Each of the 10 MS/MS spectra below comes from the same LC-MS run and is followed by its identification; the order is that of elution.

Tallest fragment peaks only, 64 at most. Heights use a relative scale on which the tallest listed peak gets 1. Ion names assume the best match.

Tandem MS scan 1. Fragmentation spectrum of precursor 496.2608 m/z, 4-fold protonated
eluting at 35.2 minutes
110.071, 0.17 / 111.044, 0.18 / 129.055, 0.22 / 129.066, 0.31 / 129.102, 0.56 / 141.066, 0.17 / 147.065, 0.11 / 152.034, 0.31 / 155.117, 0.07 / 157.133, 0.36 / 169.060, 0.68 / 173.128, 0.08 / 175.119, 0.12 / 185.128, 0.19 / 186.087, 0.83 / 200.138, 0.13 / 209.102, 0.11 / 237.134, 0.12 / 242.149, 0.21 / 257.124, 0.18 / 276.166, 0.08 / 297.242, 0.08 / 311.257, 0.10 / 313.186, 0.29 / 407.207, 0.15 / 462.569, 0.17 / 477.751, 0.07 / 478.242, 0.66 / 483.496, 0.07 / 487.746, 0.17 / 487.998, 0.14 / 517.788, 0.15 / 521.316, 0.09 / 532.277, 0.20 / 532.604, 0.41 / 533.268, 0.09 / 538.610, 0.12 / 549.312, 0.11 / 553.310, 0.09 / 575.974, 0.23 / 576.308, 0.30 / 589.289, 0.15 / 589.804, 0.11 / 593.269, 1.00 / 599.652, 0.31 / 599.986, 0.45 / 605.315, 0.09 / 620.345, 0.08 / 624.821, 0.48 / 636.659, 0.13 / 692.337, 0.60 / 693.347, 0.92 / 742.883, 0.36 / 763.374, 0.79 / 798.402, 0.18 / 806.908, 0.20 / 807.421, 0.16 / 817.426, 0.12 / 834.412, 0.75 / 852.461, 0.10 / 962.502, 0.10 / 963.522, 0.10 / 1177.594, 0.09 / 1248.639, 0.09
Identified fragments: 175.119 (y1 +R); 276.166 (y2 +T); 407.207 (y3 +M); 478.242 (y4 +A); 593.269 (y5 +D); 692.337 (y6 +V); 763.374 (y7 +A); 834.412 (y8 +A); 962.502 (y9 +K); 1177.594 (y12 +GSA); 1248.639 (y13 +A); 624.821 (y13 2+); 693.347 (y14 2+ +H); 462.569 (y14 3+); 742.883 (y15 2+ +V); 806.908 (y16 2+ +Q); 575.974 (y17 3+ +L); 599.652 (y18 3+ +A); 186.087 (b2 +GQ); 257.124 (b3 +A); 798.402 (y16-NH3 2+); 169.060 (b2-NH3); 129.066 (int(AG)); 157.133 (int(AL-CO)); 185.128 (int(AL)); 200.138 (int(AK)); 209.102 (int(HA)); 237.134 (int(VH)); 242.149 (int(LQ)); 313.186 (int(QAL)); 110.071 (immonium H); 576.308 (y17 3+ isotope); 599.986 (y18 3+ isotope)
Best candidate: GQALQVHAGSAKAAVDAMTR (prob. 99%)
Modified residues: none; Calculated monoisotopic mass: 1981.0163 Da; Bonds covered: 16 of 19; Organism: Homo sapiens

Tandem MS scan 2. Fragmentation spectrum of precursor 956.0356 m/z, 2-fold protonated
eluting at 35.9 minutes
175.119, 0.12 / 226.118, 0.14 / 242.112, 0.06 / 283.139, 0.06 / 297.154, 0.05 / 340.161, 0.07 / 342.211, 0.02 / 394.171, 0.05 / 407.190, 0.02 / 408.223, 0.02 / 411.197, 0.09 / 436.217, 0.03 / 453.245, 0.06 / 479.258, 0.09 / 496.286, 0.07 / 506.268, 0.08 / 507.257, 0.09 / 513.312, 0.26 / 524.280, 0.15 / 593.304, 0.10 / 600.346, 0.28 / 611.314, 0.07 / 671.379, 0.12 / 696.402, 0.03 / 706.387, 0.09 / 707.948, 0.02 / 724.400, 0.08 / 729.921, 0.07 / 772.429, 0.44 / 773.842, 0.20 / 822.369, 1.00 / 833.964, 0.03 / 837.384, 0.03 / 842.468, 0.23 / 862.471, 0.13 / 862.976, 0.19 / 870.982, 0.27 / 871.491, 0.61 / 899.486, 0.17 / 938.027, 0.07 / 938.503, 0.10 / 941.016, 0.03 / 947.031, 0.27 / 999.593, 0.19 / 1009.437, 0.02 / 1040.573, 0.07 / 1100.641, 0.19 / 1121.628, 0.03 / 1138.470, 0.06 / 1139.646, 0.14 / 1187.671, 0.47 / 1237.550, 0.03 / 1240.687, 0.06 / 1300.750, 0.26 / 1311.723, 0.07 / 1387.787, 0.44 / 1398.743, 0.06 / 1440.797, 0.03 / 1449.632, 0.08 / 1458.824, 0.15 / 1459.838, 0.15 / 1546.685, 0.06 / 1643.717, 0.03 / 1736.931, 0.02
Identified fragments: 175.119 (y1 +R); 513.312 (y4 +PLQ); 600.346 (y5 +S); 671.379 (y6 +A); 772.429 (y7 +T); 871.491 (y8 +V); 999.593 (y9 +K); 1100.641 (y10 +T); 1187.671 (y11 +S); 1300.750 (y12 +L); 1387.787 (y13 +S); 1458.824 (y14 +A); 729.921 (y14 2+); 842.468 (y16 2+ +PQ); 870.982 (y17 2+ +G); 899.486 (y18 2+ +G); 453.245 (b5); 524.280 (b6 +A); 611.314 (b7 +S); 724.400 (b8 +L); 1040.573 (b11 +STK); 1139.646 (b12 +V); 1240.687 (b13 +T); 1311.723 (b14 +A); 1398.743 (b15 +S); 1736.931 (b18 +PLQ); 496.286 (y4-NH3); 1440.797 (y14-H2O); 833.964 (y16-NH3 2+); 862.471 (y17-NH3 2+); 436.217 (b5-NH3); 506.268 (b6-H2O); 507.257 (b6-NH3); 593.304 (b7-H2O); 706.387 (b8-H2O); 1121.628 (b12-H2O); 696.402 (a8); 947.031 (precursor-H2O 2+); 226.118 (int(PQ)); 283.139 (int(GPQ)); 297.154 (int(PQA)); 340.161 (int(GGPQ)); 862.976 (y17-NH3 2+ isotope); 1459.838 (y14 isotope)
Best candidate: LGGPQASLSTKVTASPLQR (prob. 99%)
Modified residues: none; Calculated monoisotopic mass: 1910.0585 Da; Bonds covered: 15 of 18; Organism: Homo sapiens

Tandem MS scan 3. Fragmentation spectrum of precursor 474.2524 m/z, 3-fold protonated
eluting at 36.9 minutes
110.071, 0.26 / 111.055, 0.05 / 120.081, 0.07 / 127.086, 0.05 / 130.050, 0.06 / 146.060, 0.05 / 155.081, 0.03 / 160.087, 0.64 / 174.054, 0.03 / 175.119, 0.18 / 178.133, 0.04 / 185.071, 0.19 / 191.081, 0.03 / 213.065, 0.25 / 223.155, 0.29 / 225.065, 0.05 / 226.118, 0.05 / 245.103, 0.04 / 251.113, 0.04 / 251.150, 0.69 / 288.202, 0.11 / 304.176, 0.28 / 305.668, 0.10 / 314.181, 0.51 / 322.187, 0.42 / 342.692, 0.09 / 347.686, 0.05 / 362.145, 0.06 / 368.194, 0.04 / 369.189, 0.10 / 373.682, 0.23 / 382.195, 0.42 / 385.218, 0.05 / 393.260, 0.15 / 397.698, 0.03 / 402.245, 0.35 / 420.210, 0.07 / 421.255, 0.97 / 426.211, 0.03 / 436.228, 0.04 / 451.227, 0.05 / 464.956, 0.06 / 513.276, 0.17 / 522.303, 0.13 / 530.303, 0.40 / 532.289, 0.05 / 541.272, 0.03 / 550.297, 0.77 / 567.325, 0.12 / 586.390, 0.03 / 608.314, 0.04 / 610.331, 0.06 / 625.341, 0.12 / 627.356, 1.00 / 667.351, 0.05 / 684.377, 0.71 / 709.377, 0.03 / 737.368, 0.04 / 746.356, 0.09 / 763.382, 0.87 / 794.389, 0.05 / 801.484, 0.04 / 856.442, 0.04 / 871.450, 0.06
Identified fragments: 175.119 (y1 +R); 288.202 (y2 +I); 402.245 (y3 +N); 530.303 (y4 +Q); 627.356 (y5 +P); 314.181 (y5 2+); 684.377 (y6 +G); 342.692 (y6 2+); 251.150 (b2 +HL); 322.187 (b3 +A); 421.255 (b4 +V); 550.297 (b5 +E); 385.218 (y3-NH3); 513.276 (y4-NH3); 610.331 (y5-NH3); 305.668 (y5-NH3 2+); 667.351 (y6-NH3); 541.272 (y9-NH3 2+); 304.176 (b3-H2O); 532.289 (b5-H2O); 223.155 (a2); 393.260 (a4); 522.303 (a5); 127.086 (int(GP-CO)); 155.081 (int(GP)); 226.118 (int(PQ)); 110.071 (immonium H)
Best candidate: HLAVEWGPQNIR selected as M+1 (prob. 90%)
Modified residues: none; Calculated monoisotopic mass: 1418.7419 Da; Bonds covered: 10 of 11; Organism: Homo sapiens

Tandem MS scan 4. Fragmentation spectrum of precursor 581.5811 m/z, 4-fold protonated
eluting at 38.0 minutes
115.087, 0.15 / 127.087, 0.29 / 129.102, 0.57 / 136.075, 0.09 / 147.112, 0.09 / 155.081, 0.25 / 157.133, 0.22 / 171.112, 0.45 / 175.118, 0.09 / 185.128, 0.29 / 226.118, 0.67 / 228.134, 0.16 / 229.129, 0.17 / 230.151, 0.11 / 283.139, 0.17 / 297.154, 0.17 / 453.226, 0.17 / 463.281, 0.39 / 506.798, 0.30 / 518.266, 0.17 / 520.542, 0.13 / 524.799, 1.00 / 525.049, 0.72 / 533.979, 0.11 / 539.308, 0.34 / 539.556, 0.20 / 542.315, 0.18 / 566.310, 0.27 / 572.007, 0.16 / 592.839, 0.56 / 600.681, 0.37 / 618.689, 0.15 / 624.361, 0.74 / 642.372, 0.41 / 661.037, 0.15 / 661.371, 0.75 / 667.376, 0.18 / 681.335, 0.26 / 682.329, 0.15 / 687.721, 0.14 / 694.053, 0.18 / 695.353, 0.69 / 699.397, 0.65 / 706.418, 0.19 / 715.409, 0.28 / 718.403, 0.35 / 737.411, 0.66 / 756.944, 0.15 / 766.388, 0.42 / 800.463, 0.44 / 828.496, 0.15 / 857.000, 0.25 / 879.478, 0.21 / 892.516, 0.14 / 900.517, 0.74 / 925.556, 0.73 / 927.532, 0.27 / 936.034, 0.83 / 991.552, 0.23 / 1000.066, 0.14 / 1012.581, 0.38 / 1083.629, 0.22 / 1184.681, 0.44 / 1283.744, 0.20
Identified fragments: 147.112 (y1 +K); 828.496 (y7); 925.556 (y8 +P); 463.281 (y8 2+); 1012.581 (y9 +S); 506.798 (y9 2+); 1083.629 (y10 +A); 542.315 (y10 2+); 1184.681 (y11 +T); 592.839 (y11 2+); 1283.744 (y12 +V); 642.372 (y12 2+); 706.418 (y13 2+ +K); 756.944 (y14 2+ +T); 800.463 (y15 2+ +S); 533.979 (y15 3+); 857.000 (y16 2+ +L); 900.517 (y17 2+ +S); 600.681 (y17 3+); 936.034 (y18 2+ +A); 624.361 (y18 3+); 1000.066 (y19 2+ +Q); 699.397 (y20 3+ +P); 524.799 (y20 4+); 718.403 (y21 3+ +G); 737.411 (y22 3+ +G); 171.112 (b2 +LG); 228.134 (b3 +G); 129.102 (y1-H2O); 927.532 (y18-NH3 2+); 991.552 (y19-NH3 2+); 127.087 (int(GP-CO)); 155.081 (int(GP)); 226.118 (int(PQ)); 230.151 (int(TK)); 283.139 (int(GPQ)); 297.154 (int(PQA)); 525.049 (y20 4+ isotope)
Best candidate: LGGPQASLSTKVTASPLQRLGNK (prob. 99%)
Modified residues: none; Calculated monoisotopic mass: 2322.3019 Da; Bonds covered: 17 of 22; Organism: Homo sapiens

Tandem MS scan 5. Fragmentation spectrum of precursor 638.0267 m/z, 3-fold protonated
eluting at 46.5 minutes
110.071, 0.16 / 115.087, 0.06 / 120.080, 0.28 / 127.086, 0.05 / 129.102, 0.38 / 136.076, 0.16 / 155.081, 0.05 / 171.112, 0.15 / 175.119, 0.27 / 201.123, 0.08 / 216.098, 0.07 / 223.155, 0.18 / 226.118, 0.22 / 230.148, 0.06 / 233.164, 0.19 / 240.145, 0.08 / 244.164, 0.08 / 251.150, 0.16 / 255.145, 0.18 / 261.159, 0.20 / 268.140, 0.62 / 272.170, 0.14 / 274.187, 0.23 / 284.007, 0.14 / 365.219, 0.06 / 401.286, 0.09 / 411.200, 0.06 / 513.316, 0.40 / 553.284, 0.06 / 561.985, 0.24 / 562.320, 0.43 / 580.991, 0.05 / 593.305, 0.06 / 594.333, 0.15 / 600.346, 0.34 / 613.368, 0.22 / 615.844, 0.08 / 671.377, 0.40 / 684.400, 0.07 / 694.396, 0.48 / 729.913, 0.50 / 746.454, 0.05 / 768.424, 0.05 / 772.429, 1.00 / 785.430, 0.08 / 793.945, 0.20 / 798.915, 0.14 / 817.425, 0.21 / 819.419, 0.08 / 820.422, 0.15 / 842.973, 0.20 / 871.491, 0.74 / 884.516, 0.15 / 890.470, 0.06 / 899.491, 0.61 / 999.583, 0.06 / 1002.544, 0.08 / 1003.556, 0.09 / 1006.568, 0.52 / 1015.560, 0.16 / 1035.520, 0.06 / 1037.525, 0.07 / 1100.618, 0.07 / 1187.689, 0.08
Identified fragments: 175.119 (y1 +R); 513.316 (y4 +PLQ); 600.346 (y5 +S); 671.377 (y6 +A); 772.429 (y7 +T); 871.491 (y8 +V); 999.583 (y9 +K); 1187.689 (y11 +ST); 594.333 (y11 2+); 694.396 (y13 2+ +SL); 729.913 (y14 2+ +A); 793.945 (y15 2+ +Q); 561.985 (y16 3+ +P); 580.991 (y17 3+ +G); 899.491 (y18 2+ +G); 171.112 (b2 +LG); 785.430 (y15-NH3 2+); 593.305 (b7-H2O); 127.086 (int(GP-CO)); 155.081 (int(GP)); 201.123 (int(SL)); 226.118 (int(PQ)); 230.148 (int(TK)); 562.320 (y16 3+ isotope)
Best candidate: LGGPQASLSTKVTASPLQR selected as M+1 (prob. 90%)
Modified residues: none; Calculated monoisotopic mass: 1910.0585 Da; Bonds covered: 14 of 18; Organism: Homo sapiens

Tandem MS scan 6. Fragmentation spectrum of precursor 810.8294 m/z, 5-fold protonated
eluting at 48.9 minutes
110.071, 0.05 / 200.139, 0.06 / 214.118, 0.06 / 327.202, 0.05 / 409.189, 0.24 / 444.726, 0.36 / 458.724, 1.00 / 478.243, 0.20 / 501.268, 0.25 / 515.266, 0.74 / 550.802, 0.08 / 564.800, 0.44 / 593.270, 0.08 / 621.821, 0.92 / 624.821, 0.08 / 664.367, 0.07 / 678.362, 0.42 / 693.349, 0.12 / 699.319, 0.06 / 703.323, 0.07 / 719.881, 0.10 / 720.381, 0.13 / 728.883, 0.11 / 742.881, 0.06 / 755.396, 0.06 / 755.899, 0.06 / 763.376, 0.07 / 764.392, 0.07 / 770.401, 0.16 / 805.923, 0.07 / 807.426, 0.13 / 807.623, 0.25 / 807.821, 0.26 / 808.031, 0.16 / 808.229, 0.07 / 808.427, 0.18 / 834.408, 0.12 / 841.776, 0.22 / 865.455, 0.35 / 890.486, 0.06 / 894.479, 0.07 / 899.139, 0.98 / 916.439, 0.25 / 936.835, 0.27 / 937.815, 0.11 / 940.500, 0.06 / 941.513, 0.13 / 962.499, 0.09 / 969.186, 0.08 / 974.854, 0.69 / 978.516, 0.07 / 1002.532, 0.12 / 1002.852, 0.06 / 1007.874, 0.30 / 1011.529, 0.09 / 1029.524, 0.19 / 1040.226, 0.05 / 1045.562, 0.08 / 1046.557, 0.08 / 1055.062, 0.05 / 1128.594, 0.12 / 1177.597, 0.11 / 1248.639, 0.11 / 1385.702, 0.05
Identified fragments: 478.243 (y4); 593.270 (y5 +D); 763.376 (y7 +AV); 834.408 (y8 +A); 962.499 (y9 +K); 1177.597 (y12 +GSA); 1248.639 (y13 +A); 624.821 (y13 2+); 1385.702 (y14 +H); 693.349 (y14 2+); 742.881 (y15 2+ +V); 770.401 (y23 3+); 841.776 (y25 3+ +TL); 865.455 (y26 3+ +A); 899.139 (y27 3+ +T); 936.835 (y28 3+ +I); 974.854 (y29 3+ +N); 1007.874 (y30 3+ +V); 1045.562 (y31 3+ +I); 703.323 (b5); 409.189 (b7 2+ +GG); 916.439 (b8 +V); 458.724 (b8 2+); 1029.524 (b9 +I); 515.266 (b9 2+); 1128.594 (b10 +V); 564.800 (b10 2+); 621.821 (b11 2+ +N); 678.362 (b12 2+ +I); 728.883 (b13 2+ +T); 719.881 (b13-H2O 2+); 755.396 (b14-H2O 2+); 755.899 (b14-NH3 2+); 805.923 (b15-H2O 2+); 807.426 (precursor-NH3 5+); 200.139 (int(AK)); 214.118 (int(VN)); 327.202 (int(IVN)); 110.071 (immonium H); 720.381 (b13-H2O 2+ isotope); 807.623 (precursor-NH3 5+ isotope); 807.821 (precursor-NH3 5+ 2nd isotope)
Best candidate: FFRDHGGVIVNITATLGNRGQALQVHAGSAKAAVDAMTR (prob. 99%)
Modified residues: none; Calculated monoisotopic mass: 4049.1130 Da; Bonds covered: 19 of 38; Organism: Homo sapiens

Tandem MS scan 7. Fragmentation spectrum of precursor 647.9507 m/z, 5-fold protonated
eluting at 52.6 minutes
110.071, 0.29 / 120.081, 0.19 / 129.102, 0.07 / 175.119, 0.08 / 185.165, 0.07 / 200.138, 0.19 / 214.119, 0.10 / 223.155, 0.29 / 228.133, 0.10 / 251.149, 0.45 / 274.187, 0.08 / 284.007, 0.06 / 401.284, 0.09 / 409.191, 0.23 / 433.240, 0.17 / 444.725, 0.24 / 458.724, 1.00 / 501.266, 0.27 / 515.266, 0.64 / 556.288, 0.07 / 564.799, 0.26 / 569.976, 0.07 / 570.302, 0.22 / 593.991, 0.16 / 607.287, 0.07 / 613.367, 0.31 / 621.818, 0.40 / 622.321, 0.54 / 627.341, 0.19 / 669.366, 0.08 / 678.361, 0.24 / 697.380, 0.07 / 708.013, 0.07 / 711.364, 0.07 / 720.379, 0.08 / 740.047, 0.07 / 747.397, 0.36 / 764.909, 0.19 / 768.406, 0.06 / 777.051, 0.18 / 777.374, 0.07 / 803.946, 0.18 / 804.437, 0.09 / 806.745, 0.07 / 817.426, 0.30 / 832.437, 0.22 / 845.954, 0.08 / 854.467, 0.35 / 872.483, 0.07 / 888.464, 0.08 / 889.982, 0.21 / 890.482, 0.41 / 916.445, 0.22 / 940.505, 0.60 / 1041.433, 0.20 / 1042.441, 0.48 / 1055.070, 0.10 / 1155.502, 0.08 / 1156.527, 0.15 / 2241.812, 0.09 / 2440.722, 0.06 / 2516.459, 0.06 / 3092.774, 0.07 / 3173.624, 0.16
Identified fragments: 433.240 (y5); 570.302 (y6 +H); 669.366 (y7 +V); 747.397 (y15 2+); 803.946 (y16 2+ +L); 854.467 (y17 2+ +T); 569.976 (y17 3+); 889.982 (y18 2+ +A); 940.505 (y19 2+ +T); 627.341 (y19 3+); 890.482 (y27 3+); 409.191 (b7 2+); 916.445 (b8 +V); 458.724 (b8 2+); 515.266 (b9 2+ +I); 564.799 (b10 2+ +V); 621.818 (b11 2+ +N); 678.361 (b12 2+ +I); 129.102 (y1-H2O); 200.138 (y2-H2O); 845.954 (y17-NH3 2+); 556.288 (b10-NH3 2+); 720.379 (b13-NH3 2+); 214.119 (int(VN)); 228.133 (int(NI)); 110.071 (immonium H); 120.081 (immonium F); 622.321 (b11 2+ isotope)
Best candidate: FFRDHGGVIVNITATLGNRGQALQVHAGSAK selected as M+1 (prob. 90%)
Modified residues: none; Calculated monoisotopic mass: 3233.7170 Da; Bonds covered: 14 of 30; Organism: Homo sapiens

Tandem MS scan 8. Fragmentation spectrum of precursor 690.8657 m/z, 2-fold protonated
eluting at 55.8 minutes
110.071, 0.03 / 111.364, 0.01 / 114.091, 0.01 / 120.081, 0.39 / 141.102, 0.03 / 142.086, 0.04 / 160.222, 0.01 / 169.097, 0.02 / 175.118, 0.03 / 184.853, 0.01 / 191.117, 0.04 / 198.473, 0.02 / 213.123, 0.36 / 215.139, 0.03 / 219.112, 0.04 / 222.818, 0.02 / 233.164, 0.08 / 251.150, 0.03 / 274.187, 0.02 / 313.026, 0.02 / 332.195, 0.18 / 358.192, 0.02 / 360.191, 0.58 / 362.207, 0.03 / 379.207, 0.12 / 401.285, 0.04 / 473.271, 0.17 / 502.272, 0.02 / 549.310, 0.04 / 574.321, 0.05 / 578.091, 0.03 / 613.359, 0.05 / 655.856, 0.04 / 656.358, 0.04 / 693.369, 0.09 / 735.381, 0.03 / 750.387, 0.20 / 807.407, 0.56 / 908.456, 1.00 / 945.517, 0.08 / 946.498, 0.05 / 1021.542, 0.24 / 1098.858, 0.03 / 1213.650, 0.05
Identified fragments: 175.118 (y1 +R); 379.207 (y3 +GF); 549.310 (y5 +GI); 693.369 (y7 +GS); 750.387 (y8 +G); 807.407 (y9 +G); 908.456 (y10 +T); 1021.542 (y11 +I); 142.086 (b1 +[Acetyl]-V); 213.123 (b2 +A); 360.191 (b3 +F); 473.271 (b4 +I); 574.321 (b5 +T); 502.272 (y11-H2O 2+); 114.091 (a1); 332.195 (a3); 191.117 (int(AF-CO)); 215.139 (int(IT)); 219.112 (int(AF)); 362.207 (int(FIT)); 120.081 (immonium F)
Best candidate: [Acetyl]-VAFITGGGSGIGFR (prob. 99%)
Modified residues: acetylation on the N-terminus; Calculated monoisotopic mass: 1379.7197 Da; Bonds covered: 10 of 13; Organism: Homo sapiens

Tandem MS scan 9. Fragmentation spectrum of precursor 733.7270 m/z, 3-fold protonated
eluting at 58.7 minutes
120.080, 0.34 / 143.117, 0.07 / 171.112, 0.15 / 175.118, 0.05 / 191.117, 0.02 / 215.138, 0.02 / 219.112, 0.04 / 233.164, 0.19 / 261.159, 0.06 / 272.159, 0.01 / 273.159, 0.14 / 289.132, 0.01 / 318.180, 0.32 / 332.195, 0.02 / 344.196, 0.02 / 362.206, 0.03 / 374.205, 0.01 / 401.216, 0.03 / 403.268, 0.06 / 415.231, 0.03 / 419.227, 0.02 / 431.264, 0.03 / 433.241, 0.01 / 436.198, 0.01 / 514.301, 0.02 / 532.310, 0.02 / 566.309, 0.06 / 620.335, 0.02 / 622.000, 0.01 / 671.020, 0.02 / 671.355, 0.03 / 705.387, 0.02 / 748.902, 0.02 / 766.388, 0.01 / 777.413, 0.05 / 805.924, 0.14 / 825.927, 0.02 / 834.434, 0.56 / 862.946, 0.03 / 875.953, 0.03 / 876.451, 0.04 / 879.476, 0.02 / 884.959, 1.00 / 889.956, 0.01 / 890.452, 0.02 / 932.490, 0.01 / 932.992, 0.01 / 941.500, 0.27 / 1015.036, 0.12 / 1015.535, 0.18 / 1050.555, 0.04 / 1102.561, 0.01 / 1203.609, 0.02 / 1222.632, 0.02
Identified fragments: 175.118 (y1 +R); 566.309 (y4 +IFM); 766.388 (y6 +AE); 879.476 (y7 +I); 620.335 (y10 2+ +GFR); 705.387 (y12 2+ +GI); 748.902 (y13 2+ +S); 777.413 (y14 2+ +G); 805.924 (y15 2+ +G); 834.434 (y16 2+ +G); 884.959 (y17 2+ +T); 941.500 (y18 2+ +I); 1015.036 (y19 2+ +F); 1050.555 (y20 2+ +A); 171.112 (b2 +VA); 318.180 (b3 +F); 431.264 (b4 +I); 532.310 (b5 +T); 289.132 (y2-NH3); 436.198 (y3-NH3); 1222.632 (y10-NH3); 825.927 (y16-NH3 2+); 875.953 (y17-H2O 2+); 876.451 (y17-NH3 2+); 932.490 (y18-H2O 2+); 932.992 (y18-NH3 2+); 514.301 (b5-H2O); 143.117 (a2); 403.268 (a4); 191.117 (int(AF-CO)); 215.138 (int(IT)); 219.112 (int(AF)); 233.164 (int(FI-CO)); 261.159 (int(FI)); 272.159 (int(ITG)); 332.195 (int(AFI)); 344.196 (int(FIT-H2O)); 362.206 (int(FIT)); 419.227 (int(FITG)); 433.241 (int(AFIT)); 120.080 (immonium F); 1015.535 (y19 2+ isotope)
Best candidate: VAFITGGGSGIGFRIAEIFMR (prob. 99%)
Modified residues: none; Calculated monoisotopic mass: 2198.1670 Da; Bonds covered: 14 of 20; Organism: Homo sapiens

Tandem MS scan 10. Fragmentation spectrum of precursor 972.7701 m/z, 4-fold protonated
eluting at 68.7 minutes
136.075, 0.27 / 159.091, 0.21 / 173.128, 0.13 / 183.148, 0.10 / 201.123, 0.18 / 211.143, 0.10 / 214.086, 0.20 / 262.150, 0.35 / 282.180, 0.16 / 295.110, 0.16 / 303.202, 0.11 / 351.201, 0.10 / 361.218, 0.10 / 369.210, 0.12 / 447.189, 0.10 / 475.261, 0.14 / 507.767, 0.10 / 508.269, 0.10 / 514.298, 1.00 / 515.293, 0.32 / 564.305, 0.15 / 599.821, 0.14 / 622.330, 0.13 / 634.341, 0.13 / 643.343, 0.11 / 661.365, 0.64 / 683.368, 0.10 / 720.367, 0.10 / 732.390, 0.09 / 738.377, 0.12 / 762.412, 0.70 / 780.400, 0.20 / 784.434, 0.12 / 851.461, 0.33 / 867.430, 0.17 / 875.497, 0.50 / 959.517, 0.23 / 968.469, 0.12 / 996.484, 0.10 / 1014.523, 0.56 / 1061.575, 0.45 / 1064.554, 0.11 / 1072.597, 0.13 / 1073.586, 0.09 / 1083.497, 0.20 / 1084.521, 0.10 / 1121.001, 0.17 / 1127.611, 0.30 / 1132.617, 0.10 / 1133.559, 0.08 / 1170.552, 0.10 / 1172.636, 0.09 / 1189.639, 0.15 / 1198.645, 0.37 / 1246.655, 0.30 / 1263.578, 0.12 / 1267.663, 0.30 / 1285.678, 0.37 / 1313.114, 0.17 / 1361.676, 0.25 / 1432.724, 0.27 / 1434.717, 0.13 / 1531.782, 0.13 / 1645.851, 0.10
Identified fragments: 303.202 (y3 +GVK); 514.298 (y5 +PN); 661.365 (y6 +F); 762.412 (y7 +T); 875.497 (y8 +L); 1061.575 (y9 +W); 1132.617 (y10 +A); 1189.639 (y11 +G); 1246.655 (y12 +G); 1361.676 (y13 +D); 1432.724 (y14 +A); 1531.782 (y15 +V); 738.377 (b7); 851.461 (b8 +L); 1014.523 (b9 +Y); 507.767 (b9 2+); 1127.611 (b10 +L); 564.305 (b10 2+); 1198.645 (b11 +A); 599.821 (b11 2+); 1285.678 (b12 +S); 643.343 (b12 2+); 720.367 (b7-H2O); 1267.663 (b12-H2O); 634.341 (b12-H2O 2+); 173.128 (int(VT-CO)); 183.148 (int(PL-CO)); 201.123 (int(VT)); 211.143 (int(PL)); 282.180 (int(PLA)); 369.210 (int(LASP)); 136.075 (immonium Y); 159.091 (immonium W); 508.269 (b9 2+ isotope)
Best candidate: TEIAHSVLYLASPLASYVTGAVLVADGGAWLTFPNGVK (prob. 90%)
Modified residues: none; Calculated monoisotopic mass: 3887.0509 Da; Bonds covered: 18 of 37; Organism: Homo sapiens

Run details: Sample species: Homo sapiens. Digest: trypsin. Dissociation method: HCD.